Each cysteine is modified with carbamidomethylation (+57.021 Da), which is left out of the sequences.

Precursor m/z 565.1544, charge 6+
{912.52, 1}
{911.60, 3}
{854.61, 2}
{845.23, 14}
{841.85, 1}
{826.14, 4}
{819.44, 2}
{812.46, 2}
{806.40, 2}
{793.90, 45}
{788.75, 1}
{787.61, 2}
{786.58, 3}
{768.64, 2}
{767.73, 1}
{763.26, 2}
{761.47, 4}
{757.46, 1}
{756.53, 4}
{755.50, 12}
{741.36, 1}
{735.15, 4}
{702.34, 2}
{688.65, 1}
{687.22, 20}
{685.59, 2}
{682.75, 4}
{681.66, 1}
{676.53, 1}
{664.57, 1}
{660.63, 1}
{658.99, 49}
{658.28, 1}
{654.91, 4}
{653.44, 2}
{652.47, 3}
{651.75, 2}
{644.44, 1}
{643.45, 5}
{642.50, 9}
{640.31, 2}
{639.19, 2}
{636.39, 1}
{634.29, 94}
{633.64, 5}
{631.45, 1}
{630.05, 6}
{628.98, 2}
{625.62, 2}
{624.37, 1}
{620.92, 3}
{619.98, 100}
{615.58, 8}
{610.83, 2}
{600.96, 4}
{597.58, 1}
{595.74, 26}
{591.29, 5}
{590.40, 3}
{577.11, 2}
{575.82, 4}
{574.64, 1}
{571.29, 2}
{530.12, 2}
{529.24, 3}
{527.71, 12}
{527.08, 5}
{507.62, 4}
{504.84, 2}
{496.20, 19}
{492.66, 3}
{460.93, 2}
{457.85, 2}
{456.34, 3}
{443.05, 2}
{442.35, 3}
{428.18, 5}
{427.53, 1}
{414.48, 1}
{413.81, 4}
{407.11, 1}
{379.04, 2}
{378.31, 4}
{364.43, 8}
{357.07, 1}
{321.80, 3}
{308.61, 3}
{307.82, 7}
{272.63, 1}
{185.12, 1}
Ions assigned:
y24^3: 793.90
y26^3 +GP: 845.23
b5: 529.24
b6 +I: 642.50
b7 +L: 755.50
b8 +V: 854.61
b9 +G: 911.60
b7+i: 756.53
b9+i: 912.52
Call: AGMRLILVGPPGAGKGTQAPNIQKKYGIAHLATG, fairly high, 90%
Modifications: none
Chemical formula: C151H253N45O41S
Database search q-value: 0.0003
Protein: Adenylate kinase (adk1, P33075)
Position in protein: 2-35
Species: Schizosaccharomyces pombe

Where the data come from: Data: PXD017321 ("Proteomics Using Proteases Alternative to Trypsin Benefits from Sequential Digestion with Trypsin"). The material is from Schizosaccharomyces pombe OY26. Recorded for this sample: strain: oy26; material: whole cell lysate; extract: in-gel digest with AspN. Peptides were produced with Asp-N as the protease. Instrument: LTQ Orbitrap Elite, CID. Low-resolution MS/MS; allow 0.5 m/z on fragment masses.